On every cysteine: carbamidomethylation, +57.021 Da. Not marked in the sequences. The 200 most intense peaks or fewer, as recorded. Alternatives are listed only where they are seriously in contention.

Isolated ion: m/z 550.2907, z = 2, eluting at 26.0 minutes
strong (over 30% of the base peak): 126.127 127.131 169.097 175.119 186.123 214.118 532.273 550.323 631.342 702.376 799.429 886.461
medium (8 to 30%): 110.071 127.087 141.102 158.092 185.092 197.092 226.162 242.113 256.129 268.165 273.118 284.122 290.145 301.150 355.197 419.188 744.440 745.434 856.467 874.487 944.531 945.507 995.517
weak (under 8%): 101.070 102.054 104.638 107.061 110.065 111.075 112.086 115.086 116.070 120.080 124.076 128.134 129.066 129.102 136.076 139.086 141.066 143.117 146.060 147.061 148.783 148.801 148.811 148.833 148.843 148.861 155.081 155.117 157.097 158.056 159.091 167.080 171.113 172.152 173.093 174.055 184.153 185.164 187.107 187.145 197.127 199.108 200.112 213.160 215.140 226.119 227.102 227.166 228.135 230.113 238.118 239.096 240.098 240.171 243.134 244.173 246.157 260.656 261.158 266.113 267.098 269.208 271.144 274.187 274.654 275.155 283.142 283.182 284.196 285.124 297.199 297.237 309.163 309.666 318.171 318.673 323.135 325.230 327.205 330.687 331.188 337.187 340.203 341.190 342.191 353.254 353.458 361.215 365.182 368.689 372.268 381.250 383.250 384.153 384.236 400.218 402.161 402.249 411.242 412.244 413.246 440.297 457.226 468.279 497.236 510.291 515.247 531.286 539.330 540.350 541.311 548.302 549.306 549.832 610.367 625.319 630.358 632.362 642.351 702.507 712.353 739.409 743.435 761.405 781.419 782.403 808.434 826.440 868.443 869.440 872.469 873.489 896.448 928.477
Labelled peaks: immonium E 102.05, immonium R-NH3 112.09, PA-CO internal 141.10, AV-CO internal 143.12, SP-CO internal 157.10, y(1)-NH3+ 158.09, SP-H2O internal 167.08, PA internal 169.10, AV internal 171.11, y(1)+ 175.12, SP internal 185.09, VL-CO internal 185.16, a(2)+ 186.12, VS internal 187.11, b(2)-NH3+ 197.09, VL internal 213.16, b(2)+ 214.12, LE-CO internal 215.14, SPA-H2O internal 238.12, LE internal 243.13, SPA internal 256.13, PAV internal 268.17, y(2)-NH3+ 273.12, b(3)-H2O+ 283.14, b(3)-NH3+ 284.12, AVL internal 284.20, b(3)-NH3+ 13C 285.12, y(2)+ 290.15, b(3)+ 301.15, VSPA internal 355.20, PAVL internal 381.25, y(7)++ 400.22, y(3)-NH3+ 402.16, y(3)+ 419.19, VLED internal 457.23, PAVLE internal 510.29, y(4)-NH3+ 515.25, y(4)+ 532.27, PAVLED internal 625.32, y(5)+ 631.34, y(6)+ 702.38, y(7)-H2O+ 781.42, y(7)-NH3+ 782.40, y(7)+ 799.43, y(8)-H2O+ 868.44, y(8)-H2O+ 13C 869.44, y(8)+ 886.46
Leading candidate: NVSPAVLEDR (0.99)
Modifications: none
Elemental formula: C46H78N14O17
Mass error: -0.1 ppm
Intensity explained: 56%
Stretches of unproven order: N1-V2
Looks chimeric with: AGPELVEQVR (2+), giving b(2)+ 129.07, b(3)+ 226.12, y(2)+ 274.19, y(4)+ 531.29, y(5)+ 630.36, y(6)+ 743.44

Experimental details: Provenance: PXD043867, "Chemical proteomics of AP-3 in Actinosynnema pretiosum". The sample under study is from Actinosynnema pretiosum. Conditions of this sample: strain: ATCC 31280; material: mycelium cell lysate; genotype: wild type; extract: photoaffinity probe pull-down, streptavidin enrichment; tmt mix: dead-YNE control probe (126) and QG-YNE AP-3 probe (127). The enzyme used for digestion was trypsin. The instrument in this experiment was Orbitrap Fusion Lumos; ions were fragmented by HCD.